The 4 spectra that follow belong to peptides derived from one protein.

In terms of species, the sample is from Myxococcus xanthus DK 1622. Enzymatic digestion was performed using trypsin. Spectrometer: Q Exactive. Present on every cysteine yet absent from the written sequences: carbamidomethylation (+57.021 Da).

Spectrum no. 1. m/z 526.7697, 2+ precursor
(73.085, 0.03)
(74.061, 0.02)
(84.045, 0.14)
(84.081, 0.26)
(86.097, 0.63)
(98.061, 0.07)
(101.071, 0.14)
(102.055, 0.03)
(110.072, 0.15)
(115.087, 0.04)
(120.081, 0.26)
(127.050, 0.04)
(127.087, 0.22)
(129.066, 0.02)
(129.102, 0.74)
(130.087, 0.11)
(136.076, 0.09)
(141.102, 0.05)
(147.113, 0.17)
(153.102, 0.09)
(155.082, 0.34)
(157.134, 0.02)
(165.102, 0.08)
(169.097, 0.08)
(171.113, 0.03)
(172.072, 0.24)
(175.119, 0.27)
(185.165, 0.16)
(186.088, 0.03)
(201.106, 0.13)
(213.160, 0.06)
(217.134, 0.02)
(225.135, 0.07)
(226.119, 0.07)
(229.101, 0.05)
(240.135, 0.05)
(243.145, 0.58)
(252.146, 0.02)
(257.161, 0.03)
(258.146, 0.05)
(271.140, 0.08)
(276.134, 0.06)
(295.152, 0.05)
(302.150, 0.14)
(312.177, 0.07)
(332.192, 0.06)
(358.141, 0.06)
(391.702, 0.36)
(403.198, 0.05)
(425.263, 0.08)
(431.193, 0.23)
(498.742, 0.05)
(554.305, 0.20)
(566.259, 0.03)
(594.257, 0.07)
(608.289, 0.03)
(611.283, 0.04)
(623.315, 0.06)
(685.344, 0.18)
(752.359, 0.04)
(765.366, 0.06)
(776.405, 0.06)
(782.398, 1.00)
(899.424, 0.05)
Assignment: GGGVPMEIHR [high]
Peak assignments:
(73.085, 0.03) (unknown)
(74.061, 0.02) (unknown)
(84.045, 0.14) (imm. E-H2O)
(84.081, 0.26) (unknown)
(86.097, 0.63) (imm. L/I)
(98.061, 0.07) (unknown)
(101.071, 0.14) (unknown)
(102.055, 0.03) (imm. E)
(110.072, 0.15) (imm. H)
(115.087, 0.04) (unknown)
(120.081, 0.26) (unknown)
(127.050, 0.04) (unknown)
(127.087, 0.22) (unknown)
(129.066, 0.02) (unknown)
(129.102, 0.74) (unknown)
(130.087, 0.11) (unknown)
(136.076, 0.09) (unknown)
(141.102, 0.05) (unknown)
(147.113, 0.17) (unknown)
(153.102, 0.09) (unknown)
(155.082, 0.34) (unknown)
(157.134, 0.02) (unknown)
(165.102, 0.08) (unknown)
(169.097, 0.08) (unknown)
(171.113, 0.03) (unknown)
(172.072, 0.24) (b(3))
(175.119, 0.27) (y(1))
(185.165, 0.16) (unknown)
(186.088, 0.03) (unknown)
(201.106, 0.13) (unknown)
(213.160, 0.06) (unknown)
(217.134, 0.02) (unknown)
(225.135, 0.07) (unknown)
(226.119, 0.07) (unknown)
(229.101, 0.05) (unknown)
(240.135, 0.05) (unknown)
(243.145, 0.58) (a(4))
(252.146, 0.02) (unknown)
(257.161, 0.03) (unknown)
(258.146, 0.05) (unknown)
(271.140, 0.08) (b(4))
(276.134, 0.06) (unknown)
(295.152, 0.05) (y(2)-NH3)
(302.150, 0.14) (unknown)
(312.177, 0.07) (y(2))
(332.192, 0.06) (unknown)
(358.141, 0.06) (int. PME)
(391.702, 0.36) (y(6)++)
(403.198, 0.05) (unknown)
(425.263, 0.08) (y(3))
(431.193, 0.23) (unknown)
(498.742, 0.05) (unknown)
(554.305, 0.20) (y(4))
(566.259, 0.03) (unknown)
(594.257, 0.07) (unknown)
(608.289, 0.03) (int. PMEIH)
(611.283, 0.04) (unknown)
(623.315, 0.06) (unknown)
(685.344, 0.18) (y(5))
(752.359, 0.04) (unknown)
(765.366, 0.06) (y(6)-NH3)
(776.405, 0.06) (unknown)
(782.398, 1.00) (y(6))
(899.424, 0.05) (unknown)

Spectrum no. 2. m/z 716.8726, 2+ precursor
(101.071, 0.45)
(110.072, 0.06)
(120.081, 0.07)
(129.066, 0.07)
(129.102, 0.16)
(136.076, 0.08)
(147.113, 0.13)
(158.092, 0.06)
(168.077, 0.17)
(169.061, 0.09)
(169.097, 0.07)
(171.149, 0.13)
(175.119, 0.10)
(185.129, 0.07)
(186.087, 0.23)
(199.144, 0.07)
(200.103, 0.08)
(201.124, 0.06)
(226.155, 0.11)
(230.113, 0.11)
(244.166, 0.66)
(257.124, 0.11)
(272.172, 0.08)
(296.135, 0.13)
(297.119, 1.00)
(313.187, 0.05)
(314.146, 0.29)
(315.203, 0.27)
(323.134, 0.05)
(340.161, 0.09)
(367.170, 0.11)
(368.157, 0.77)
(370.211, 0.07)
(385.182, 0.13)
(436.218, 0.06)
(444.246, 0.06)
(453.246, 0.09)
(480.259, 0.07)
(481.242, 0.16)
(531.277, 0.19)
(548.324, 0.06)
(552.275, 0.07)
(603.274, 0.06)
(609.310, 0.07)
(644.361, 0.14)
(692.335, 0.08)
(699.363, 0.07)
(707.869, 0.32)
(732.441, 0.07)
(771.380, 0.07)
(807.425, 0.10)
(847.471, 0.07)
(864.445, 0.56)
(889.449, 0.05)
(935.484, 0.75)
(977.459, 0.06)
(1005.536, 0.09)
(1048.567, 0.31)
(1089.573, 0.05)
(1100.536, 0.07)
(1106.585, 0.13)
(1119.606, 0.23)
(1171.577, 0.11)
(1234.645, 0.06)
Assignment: QGQALAGYLSEAPK [high]
Peak assignments:
(101.071, 0.45) (a(1))
(110.072, 0.06) (unknown)
(120.081, 0.07) (unknown)
(129.066, 0.07) (int. AG)
(129.102, 0.16) (y(1)-H2O)
(136.076, 0.08) (imm. Y)
(147.113, 0.13) (y(1))
(158.092, 0.06) (a(2))
(168.077, 0.17) (b(2)-H2O)
(169.061, 0.09) (b(2)-NH3)
(169.097, 0.07) (int. AP)
(171.149, 0.13) (unknown)
(175.119, 0.10) (unknown)
(185.129, 0.07) (int. AL)
(186.087, 0.23) (b(2))
(199.144, 0.07) (unknown)
(200.103, 0.08) (int. QA)
(201.124, 0.06) (int. LS)
(226.155, 0.11) (y(2)-H2O)
(230.113, 0.11) (unknown)
(244.166, 0.66) (y(2))
(257.124, 0.11) (int. GQA)
(272.172, 0.08) (unknown)
(296.135, 0.13) (b(3)-H2O)
(297.119, 1.00) (b(3)-NH3)
(313.187, 0.05) (int. QAL)
(314.146, 0.29) (b(3))
(315.203, 0.27) (y(3))
(323.134, 0.05) (unknown)
(340.161, 0.09) (unknown)
(367.170, 0.11) (b(4)-H2O)
(368.157, 0.77) (b(4)-NH3)
(370.211, 0.07) (int. GQAL)
(385.182, 0.13) (b(4))
(436.218, 0.06) (unknown)
(444.246, 0.06) (y(4))
(453.246, 0.09) (unknown)
(480.259, 0.07) (b(5)-H2O)
(481.242, 0.16) (b(5)-NH3)
(531.277, 0.19) (y(5))
(548.324, 0.06) (unknown)
(552.275, 0.07) (b(6)-NH3)
(603.274, 0.06) (unknown)
(609.310, 0.07) (unknown)
(644.361, 0.14) (y(6))
(692.335, 0.08) (unknown)
(699.363, 0.07) (unknown)
(707.869, 0.32) (parent-H2O++)
(732.441, 0.07) (unknown)
(771.380, 0.07) (b(8)-H2O)
(807.425, 0.10) (y(7))
(847.471, 0.07) (unknown)
(864.445, 0.56) (y(8))
(889.449, 0.05) (unknown)
(935.484, 0.75) (y(9))
(977.459, 0.06) (unknown)
(1005.536, 0.09) (unknown)
(1048.567, 0.31) (y(10))
(1089.573, 0.05) (unknown)
(1100.536, 0.07) (b(11)-H2O)
(1106.585, 0.13) (unknown)
(1119.606, 0.23) (y(11))
(1171.577, 0.11) (b(12)-H2O)
(1234.645, 0.06) (unknown)

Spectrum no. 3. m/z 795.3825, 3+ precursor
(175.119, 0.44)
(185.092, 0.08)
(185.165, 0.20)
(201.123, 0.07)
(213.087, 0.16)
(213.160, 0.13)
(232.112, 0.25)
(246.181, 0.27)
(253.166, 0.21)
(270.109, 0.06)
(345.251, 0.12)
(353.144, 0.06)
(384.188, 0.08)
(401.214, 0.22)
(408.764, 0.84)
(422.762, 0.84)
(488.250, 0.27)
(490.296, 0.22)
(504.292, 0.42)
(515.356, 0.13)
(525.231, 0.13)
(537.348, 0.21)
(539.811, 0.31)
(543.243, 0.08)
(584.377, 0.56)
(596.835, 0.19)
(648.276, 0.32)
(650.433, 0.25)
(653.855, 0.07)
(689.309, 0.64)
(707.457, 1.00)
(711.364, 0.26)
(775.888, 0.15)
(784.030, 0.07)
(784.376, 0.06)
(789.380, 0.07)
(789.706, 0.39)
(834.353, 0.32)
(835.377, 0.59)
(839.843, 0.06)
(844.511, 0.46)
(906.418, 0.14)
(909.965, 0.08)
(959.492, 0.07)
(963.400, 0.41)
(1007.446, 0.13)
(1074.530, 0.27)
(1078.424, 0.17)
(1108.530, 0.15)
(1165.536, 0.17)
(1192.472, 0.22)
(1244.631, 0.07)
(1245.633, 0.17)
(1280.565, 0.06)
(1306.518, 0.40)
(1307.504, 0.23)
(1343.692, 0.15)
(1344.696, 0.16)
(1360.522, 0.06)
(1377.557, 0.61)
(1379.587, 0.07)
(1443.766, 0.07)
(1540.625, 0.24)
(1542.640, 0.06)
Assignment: IRAPVLGHYANNDEWCSPER [high]
Peak assignments:
(175.119, 0.44) (y(1))
(185.092, 0.08) (int. SP)
(185.165, 0.20) (int. VL-CO)
(201.123, 0.07) (unknown)
(213.087, 0.16) (unknown)
(213.160, 0.13) (int. VL)
(232.112, 0.25) (unknown)
(246.181, 0.27) (unknown)
(253.166, 0.21) (b(2)-NH3)
(270.109, 0.06) (unknown)
(345.251, 0.12) (unknown)
(353.144, 0.06) (unknown)
(384.188, 0.08) (y(3)-NH3)
(401.214, 0.22) (y(3))
(408.764, 0.84) (unknown)
(422.762, 0.84) (b(8)++)
(488.250, 0.27) (y(4))
(490.296, 0.22) (unknown)
(504.292, 0.42) (b(9)++)
(515.356, 0.13) (unknown)
(525.231, 0.13) (unknown)
(537.348, 0.21) (b(5))
(539.811, 0.31) (b(10)++)
(543.243, 0.08) (unknown)
(584.377, 0.56) (unknown)
(596.835, 0.19) (b(11)++)
(648.276, 0.32) (y(5))
(650.433, 0.25) (b(6))
(653.855, 0.07) (b(12)++)
(689.309, 0.64) (unknown)
(707.457, 1.00) (b(7))
(711.364, 0.26) (b(13)++)
(775.888, 0.15) (b(14)++)
(784.030, 0.07) (unknown)
(784.376, 0.06) (unknown)
(789.380, 0.07) (parent-H2O+++)
(789.706, 0.39) (parent-NH3+++)
(834.353, 0.32) (y(6))
(835.377, 0.59) (unknown)
(839.843, 0.06) (unknown)
(844.511, 0.46) (b(8))
(906.418, 0.14) (unknown)
(909.965, 0.08) (unknown)
(959.492, 0.07) (unknown)
(963.400, 0.41) (y(7))
(1007.446, 0.13) (unknown)
(1074.530, 0.27) (unknown)
(1078.424, 0.17) (y(8))
(1108.530, 0.15) (unknown)
(1165.536, 0.17) (unknown)
(1192.472, 0.22) (y(9))
(1244.631, 0.07) (unknown)
(1245.633, 0.17) (unknown)
(1280.565, 0.06) (unknown)
(1306.518, 0.40) (y(10))
(1307.504, 0.23) (unknown)
(1343.692, 0.15) (unknown)
(1344.696, 0.16) (unknown)
(1360.522, 0.06) (y(11)-NH3)
(1377.557, 0.61) (y(11))
(1379.587, 0.07) (unknown)
(1443.766, 0.07) (unknown)
(1540.625, 0.24) (y(12))
(1542.640, 0.06) (unknown)

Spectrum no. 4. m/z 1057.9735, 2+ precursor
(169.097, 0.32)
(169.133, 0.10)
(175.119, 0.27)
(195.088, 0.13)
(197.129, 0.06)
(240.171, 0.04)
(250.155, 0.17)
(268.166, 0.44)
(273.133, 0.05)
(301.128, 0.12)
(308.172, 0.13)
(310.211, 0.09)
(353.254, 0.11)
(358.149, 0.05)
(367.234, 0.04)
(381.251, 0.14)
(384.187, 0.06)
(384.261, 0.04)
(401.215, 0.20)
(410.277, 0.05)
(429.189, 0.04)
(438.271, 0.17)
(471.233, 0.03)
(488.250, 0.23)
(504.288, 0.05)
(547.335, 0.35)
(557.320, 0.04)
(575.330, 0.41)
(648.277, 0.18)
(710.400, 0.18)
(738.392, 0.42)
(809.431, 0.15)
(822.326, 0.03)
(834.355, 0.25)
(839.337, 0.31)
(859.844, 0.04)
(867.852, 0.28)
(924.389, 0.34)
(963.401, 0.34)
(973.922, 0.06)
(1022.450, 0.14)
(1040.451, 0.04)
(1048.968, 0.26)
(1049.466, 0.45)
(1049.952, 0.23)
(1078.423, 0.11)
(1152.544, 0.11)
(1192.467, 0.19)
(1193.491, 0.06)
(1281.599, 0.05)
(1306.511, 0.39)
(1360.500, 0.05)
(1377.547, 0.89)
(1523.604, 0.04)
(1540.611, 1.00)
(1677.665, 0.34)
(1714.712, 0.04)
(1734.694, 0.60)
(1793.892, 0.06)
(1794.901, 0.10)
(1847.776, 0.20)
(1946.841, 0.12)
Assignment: APVLGHYANNDEWCSPER [high]
Peak assignments:
(169.097, 0.32) (b(2))
(169.133, 0.10) (int. PV-CO)
(175.119, 0.27) (y(1))
(195.088, 0.13) (int. GH)
(197.129, 0.06) (int. PV)
(240.171, 0.04) (a(3))
(250.155, 0.17) (b(3)-H2O)
(268.166, 0.44) (b(3))
(273.133, 0.05) (int. HY-CO)
(301.128, 0.12) (int. HY)
(308.172, 0.13) (int. LGH)
(310.211, 0.09) (int. PVL)
(353.254, 0.11) (a(4))
(358.149, 0.05) (int. GHY)
(367.234, 0.04) (int. PVLG)
(381.251, 0.14) (b(4))
(384.187, 0.06) (y(3)-NH3)
(384.261, 0.04) (unknown)
(401.215, 0.20) (y(3))
(410.277, 0.05) (a(5))
(429.189, 0.04) (int. GHYA)
(438.271, 0.17) (b(5))
(471.233, 0.03) (int. LGHY)
(488.250, 0.23) (y(4))
(504.288, 0.05) (unknown)
(547.335, 0.35) (a(6))
(557.320, 0.04) (b(6)-H2O)
(575.330, 0.41) (b(6))
(648.277, 0.18) (y(5))
(710.400, 0.18) (a(7))
(738.392, 0.42) (b(7))
(809.431, 0.15) (b(8))
(822.326, 0.03) (unknown)
(834.355, 0.25) (y(6))
(839.337, 0.31) (y(13)++)
(859.844, 0.04) (unknown)
(867.852, 0.28) (y(14)++)
(924.389, 0.34) (y(15)++)
(963.401, 0.34) (y(7))
(973.922, 0.06) (y(16)++)
(1022.450, 0.14) (y(17)++)
(1040.451, 0.04) (unknown)
(1048.968, 0.26) (parent-H2O++)
(1049.466, 0.45) (parent-NH3++)
(1049.952, 0.23) (unknown)
(1078.423, 0.11) (y(8))
(1152.544, 0.11) (b(11))
(1192.467, 0.19) (y(9))
(1193.491, 0.06) (unknown)
(1281.599, 0.05) (b(12))
(1306.511, 0.39) (y(10))
(1360.500, 0.05) (unknown)
(1377.547, 0.89) (y(11))
(1523.604, 0.04) (unknown)
(1540.611, 1.00) (y(12))
(1677.665, 0.34) (y(13))
(1714.712, 0.04) (b(15))
(1734.694, 0.60) (y(14))
(1793.892, 0.06) (unknown)
(1794.901, 0.10) (unknown)
(1847.776, 0.20) (y(15))
(1946.841, 0.12) (y(16))

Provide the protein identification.
Dienelactone hydrolase family protein (MXAN_6883, Q1CX75).

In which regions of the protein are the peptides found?
QGQALAGYLSEAPK (11-24), IRAPVLGHYANNDEWCSPER (149-168), APVLGHYANNDEWCSPER (151-168), GGGVPMEIHR (178-187).

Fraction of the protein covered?
44 of 224 residues, which is 20%.